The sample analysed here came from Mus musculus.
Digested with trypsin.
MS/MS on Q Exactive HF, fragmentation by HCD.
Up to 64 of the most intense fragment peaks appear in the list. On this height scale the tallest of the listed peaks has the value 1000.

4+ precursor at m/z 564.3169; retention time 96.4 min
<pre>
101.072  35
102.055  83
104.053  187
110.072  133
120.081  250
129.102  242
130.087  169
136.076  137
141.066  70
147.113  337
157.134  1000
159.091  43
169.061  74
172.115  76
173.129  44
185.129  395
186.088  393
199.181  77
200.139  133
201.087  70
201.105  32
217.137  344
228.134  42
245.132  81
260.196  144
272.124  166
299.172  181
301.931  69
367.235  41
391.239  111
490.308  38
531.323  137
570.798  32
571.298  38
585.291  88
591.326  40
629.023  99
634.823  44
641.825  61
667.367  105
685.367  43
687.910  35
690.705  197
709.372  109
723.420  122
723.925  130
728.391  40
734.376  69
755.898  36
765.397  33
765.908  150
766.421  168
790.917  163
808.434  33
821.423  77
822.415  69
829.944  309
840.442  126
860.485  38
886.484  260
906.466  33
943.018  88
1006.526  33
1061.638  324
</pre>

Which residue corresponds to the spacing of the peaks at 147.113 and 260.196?
Observed difference: 113.083. Matching residue: leucine or isoleucine (L/I). Residue mass: 113.084.

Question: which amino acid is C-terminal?
The residue is lysine (K).

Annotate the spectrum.
m/z 147.113: y1+ +K
m/z 260.196: y2+ +L
m/z 391.239: y3+ +M
m/z 490.308: y4+ +V
m/z 709.372: y11++
m/z 765.908: y12++ +I
m/z 829.944: y13++ +Q
m/z 886.484: y14++ +L
m/z 591.326: y14+++
m/z 943.018: y15++ +L
m/z 629.023: y15+++
m/z 690.705: y17+++ +AN
m/z 728.391: y18+++ +L
m/z 185.129: b2+ +AL
m/z 129.102: y1-H2O+
m/z 130.087: y1-NH3+
m/z 821.423: y13-NH3++
m/z 157.134: a2+
m/z 186.088: internal AN
m/z 200.139: internal NL-CO
m/z 217.137: internal ML-CO
m/z 228.134: internal NL
m/z 245.132: internal ML
m/z 299.172: internal LAN
m/z 101.072: Imm-Q
m/z 104.053: Imm-M
m/z 110.072: Imm-H
m/z 136.076: Imm-Y

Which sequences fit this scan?
ALANLLQIQRHDDYLVMLK, probability 0.99